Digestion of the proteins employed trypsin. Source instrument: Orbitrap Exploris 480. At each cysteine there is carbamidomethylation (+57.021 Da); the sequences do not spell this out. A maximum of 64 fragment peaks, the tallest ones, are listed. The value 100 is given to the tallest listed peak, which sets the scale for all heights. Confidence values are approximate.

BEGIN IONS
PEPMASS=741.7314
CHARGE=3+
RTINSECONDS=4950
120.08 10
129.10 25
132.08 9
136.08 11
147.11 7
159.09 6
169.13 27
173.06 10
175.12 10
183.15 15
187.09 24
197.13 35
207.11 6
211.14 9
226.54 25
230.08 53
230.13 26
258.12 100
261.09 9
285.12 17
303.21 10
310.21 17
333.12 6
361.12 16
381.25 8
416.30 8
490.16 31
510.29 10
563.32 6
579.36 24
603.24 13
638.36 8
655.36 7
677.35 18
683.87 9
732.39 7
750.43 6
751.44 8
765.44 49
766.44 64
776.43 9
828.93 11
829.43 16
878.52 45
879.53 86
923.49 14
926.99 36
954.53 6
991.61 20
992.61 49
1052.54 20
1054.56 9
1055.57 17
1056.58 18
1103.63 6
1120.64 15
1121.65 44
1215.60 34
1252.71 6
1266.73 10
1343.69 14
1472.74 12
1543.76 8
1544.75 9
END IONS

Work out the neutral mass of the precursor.
Subtract 1.00728 from the m/z and multiply the result by 3: 2222.172 Da.

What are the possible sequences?
AWIPVIAEKYEFVNSTTVR (very high)

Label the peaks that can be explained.
immonium F at 120.08, immonium Y at 136.08, immonium W at 159.09, y1 at 175.12, a2 at 230.13, b2 at 258.12, internal IPV at 310.21, internal PVIA at 381.25, internal PVIAE at 510.29, y5 at 563.32, y6 at 677.35, y7 at 776.43, y14^2 at 828.93, y14^2 isotope at 829.43, y8 at 923.49, y16^2 at 926.99, y9 at 1052.54, y10 at 1215.60, y11 at 1343.69, y12 at 1472.74, y13 at 1543.76, y13 isotope at 1544.75

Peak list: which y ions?
y1, y5, y6, y7, y8, y9, y10, y11, y12, y13, y14 and y16.

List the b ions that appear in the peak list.
b2.

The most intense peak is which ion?
The peak at m/z 258.12 is the ion b2, which here means the first 2 residues (AW), charge 1+.